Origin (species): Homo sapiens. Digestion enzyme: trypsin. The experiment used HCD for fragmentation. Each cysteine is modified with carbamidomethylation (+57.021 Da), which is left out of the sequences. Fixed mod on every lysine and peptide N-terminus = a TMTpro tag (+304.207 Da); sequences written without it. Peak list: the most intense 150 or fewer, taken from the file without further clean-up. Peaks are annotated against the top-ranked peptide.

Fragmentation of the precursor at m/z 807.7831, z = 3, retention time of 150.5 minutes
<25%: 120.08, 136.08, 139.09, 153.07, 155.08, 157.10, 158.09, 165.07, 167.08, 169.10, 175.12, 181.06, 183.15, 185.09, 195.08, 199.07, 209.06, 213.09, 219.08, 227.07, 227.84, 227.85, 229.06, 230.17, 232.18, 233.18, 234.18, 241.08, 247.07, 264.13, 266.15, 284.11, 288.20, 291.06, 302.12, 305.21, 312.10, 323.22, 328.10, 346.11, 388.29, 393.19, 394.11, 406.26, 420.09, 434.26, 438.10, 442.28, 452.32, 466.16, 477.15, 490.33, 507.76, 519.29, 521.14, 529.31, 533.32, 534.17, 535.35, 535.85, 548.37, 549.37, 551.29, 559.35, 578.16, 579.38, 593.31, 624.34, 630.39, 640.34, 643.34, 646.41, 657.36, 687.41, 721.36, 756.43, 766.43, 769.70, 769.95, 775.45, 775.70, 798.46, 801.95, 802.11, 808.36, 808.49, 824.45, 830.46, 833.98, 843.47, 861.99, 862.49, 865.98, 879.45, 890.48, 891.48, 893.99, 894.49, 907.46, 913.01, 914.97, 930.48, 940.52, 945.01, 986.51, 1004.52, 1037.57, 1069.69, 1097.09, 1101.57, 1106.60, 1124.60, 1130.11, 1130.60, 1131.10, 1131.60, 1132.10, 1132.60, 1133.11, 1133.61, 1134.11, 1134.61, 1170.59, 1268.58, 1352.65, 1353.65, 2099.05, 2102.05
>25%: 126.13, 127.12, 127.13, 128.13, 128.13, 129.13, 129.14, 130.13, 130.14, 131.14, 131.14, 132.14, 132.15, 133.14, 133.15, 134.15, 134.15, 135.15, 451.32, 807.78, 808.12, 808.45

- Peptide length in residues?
  The peptide is 13 residues long.

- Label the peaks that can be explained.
  451.32 [y1], 1069.69 [y4], 535.35 [y4++], 766.43 [y8++], 945.01 [y11++], 434.26 [b1], 533.32 [b2], 646.41 [b3], 775.45 [b4], 890.48 [b5], 1352.65 [b9], 406.26 [a1], 807.78 [prec+++], 120.08 [imm. F], 305.21 [intact tag], 126.13 [tag reporter], 127.12 [tag reporter], 127.13 [tag reporter], 128.13 [tag reporter], 128.13 [tag reporter], 129.13 [tag reporter], 129.14 [tag reporter], 130.13 [tag reporter], 130.14 [tag reporter], 131.14 [tag reporter], 131.14 [tag reporter], 132.14 [tag reporter], 132.15 [tag reporter], 133.14 [tag reporter], 133.15 [tag reporter], 134.15 [tag reporter], 134.15 [tag reporter], 135.15 [tag reporter], 452.32 [y1 M+1], 535.85 [y4++ M+1], 808.12 [prec+++ M+1], 808.45 [prec+++ M+2], 891.48 [b5 M+1], 1353.65 [b9 M+1]

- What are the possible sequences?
  EVLEDFAEDGEKK
Confidence in the match: near certain
Could also be: -

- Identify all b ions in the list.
  b1, b2, b3, b4, b5 and b9.

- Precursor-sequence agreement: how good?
  We calculate m/z 807.7825, so the error is +0.7 ppm.

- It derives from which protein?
  Dynamin-like GTPase OPA1, mitochondrial (OPA1, O60313), residues 912 to 924.